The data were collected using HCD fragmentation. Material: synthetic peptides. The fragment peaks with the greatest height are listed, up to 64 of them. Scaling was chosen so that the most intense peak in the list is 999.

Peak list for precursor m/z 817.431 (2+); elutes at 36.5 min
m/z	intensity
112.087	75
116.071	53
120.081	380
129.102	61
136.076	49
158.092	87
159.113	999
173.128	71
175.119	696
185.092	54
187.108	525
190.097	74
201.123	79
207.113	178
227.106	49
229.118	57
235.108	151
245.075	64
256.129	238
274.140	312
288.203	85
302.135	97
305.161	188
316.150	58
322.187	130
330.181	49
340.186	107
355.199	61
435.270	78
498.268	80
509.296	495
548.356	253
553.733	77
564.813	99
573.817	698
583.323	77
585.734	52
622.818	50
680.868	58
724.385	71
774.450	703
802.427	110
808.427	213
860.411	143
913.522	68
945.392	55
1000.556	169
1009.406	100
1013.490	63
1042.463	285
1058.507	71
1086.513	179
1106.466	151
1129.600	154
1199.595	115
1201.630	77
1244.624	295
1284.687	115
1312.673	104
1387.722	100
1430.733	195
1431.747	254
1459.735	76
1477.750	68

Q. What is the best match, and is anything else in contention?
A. SVSVDESRPELIFR (near certain, 99%)

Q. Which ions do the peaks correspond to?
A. 175.119: y1; 322.187: y2; 435.270: y3; 548.356: y4; 774.450: y6; 509.296: y8²⁺; 573.817: y9²⁺; 680.868: y11²⁺; 724.385: y12²⁺; 187.108: b2; 274.140: b3; 860.411: b8; 1086.513: b10; 1199.595: b11; 1312.673: b12; 1459.735: b13; 158.092: y1-NH3; 305.161: y2-NH3; 913.522: y7-NH3; 1000.556: y8-NH3; 1129.600: y9-NH3; 564.813: y9-H2O²⁺; 1244.624: y10-NH3; 622.818: y10-NH3²⁺; 1430.733: y12-NH3; 256.129: b3-H2O; 355.199: b4-H2O; 159.113: a2; 1058.507: a10; 1284.687: a12; 1431.747: a13; 808.427: precursor-H2O²⁺; 245.075: int. DE; 302.135: int. SVD; 340.186: int. PEL; 112.087: imm. R-NH3; 120.081: imm. F

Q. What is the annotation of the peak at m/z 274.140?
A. Peak m/z 274.140 -> b3: the first 3 residues (SVS), charge 1+.

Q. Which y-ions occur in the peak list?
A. y1, y2, y3, y4, y6, y8, y9, y11 and y12.

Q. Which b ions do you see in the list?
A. b2, b3, b8, b10, b11, b12 and b13.